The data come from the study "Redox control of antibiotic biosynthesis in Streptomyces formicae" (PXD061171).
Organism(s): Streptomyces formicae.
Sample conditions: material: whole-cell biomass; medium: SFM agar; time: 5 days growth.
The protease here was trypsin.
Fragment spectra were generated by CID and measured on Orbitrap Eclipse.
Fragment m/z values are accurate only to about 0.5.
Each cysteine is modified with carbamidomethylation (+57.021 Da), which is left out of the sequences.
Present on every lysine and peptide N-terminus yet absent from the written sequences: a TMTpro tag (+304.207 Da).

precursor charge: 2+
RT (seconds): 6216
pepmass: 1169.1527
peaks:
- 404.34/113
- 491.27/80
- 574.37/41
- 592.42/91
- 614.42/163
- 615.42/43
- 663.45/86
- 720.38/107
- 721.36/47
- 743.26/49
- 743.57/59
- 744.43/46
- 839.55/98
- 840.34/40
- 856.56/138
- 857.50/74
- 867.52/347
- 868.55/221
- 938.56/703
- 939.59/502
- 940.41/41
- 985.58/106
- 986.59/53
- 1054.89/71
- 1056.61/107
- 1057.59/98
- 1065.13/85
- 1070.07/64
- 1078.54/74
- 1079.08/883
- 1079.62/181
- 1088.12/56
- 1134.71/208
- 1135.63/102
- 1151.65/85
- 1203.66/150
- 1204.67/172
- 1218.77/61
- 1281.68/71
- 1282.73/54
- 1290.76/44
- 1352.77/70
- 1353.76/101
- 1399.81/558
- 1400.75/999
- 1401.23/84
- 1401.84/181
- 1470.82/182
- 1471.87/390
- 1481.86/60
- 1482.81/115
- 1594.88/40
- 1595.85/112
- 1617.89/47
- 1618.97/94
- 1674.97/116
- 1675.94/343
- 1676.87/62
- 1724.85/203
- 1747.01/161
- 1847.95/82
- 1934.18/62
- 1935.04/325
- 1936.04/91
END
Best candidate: VSTAGFAPVFAELEKY
Estimated confidence: secure
PTMs: only the fixed ones
Molecular formula: C98[13C]14H171N19[15N]4O30
Theoretical neutral mass: 2336.2913 Da
Backbone bonds with an ion: 14 of 15
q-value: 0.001
Specificity: one end was not made by the enzyme
Residues whose order the peaks leave open: P8-V9
Fragment matches: 614.42 y2 +KY, 743.57 y3 +E, 856.56 y4 +L, 985.58 y5 +E, 1056.61 y6 +A, 1203.66 y7 +F, 1399.81 y9 +PV, 1470.82 y10 +A, 1617.89 y11 +F, 1674.97 y12 +G, 1934.18 y15 +STA, 404.34 b1 +V, 491.27 b2 +S, 592.42 b3 +T, 663.45 b4 +A, 720.38 b5 +G, 867.52 b6 +F, 938.56 b7 +A, 1134.71 b9 +PV, 1281.68 b10 +F, 1352.77 b11 +A, 1481.86 b12 +E, 1594.88 b13 +L, 1079.08 b15 2+ +EK, 574.37 b3-H2O, 839.55 a6 or y4-NH3, 615.42 y2 isotope, 721.36 b5 isotope, 857.50 y4 isotope, 868.55 b6 isotope, 939.59 b7 isotope, 986.59 y5 isotope, 1135.63 b9 isotope, 1282.73 b10 isotope